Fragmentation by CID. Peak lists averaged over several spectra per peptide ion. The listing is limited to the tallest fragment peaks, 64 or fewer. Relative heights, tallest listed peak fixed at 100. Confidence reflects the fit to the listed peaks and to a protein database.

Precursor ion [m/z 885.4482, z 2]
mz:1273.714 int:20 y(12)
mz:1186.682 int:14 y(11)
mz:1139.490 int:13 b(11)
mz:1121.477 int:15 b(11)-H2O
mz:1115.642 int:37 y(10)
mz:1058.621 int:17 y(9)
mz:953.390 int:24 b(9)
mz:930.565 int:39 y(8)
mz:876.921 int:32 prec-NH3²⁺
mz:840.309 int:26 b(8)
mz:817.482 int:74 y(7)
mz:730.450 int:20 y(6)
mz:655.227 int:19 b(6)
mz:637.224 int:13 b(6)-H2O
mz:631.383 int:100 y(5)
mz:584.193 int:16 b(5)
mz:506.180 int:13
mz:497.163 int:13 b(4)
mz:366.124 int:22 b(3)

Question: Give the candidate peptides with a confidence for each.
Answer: SN(deam)YMSAGQISVPIVFR
Posterior probability: 0.99

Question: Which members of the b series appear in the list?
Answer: b3, b4, b5, b6, b8, b9 and b11.

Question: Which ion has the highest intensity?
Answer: The m/z 631.383 peak is y(5), meaning the last 5 residues (PIVFR), charge 1+.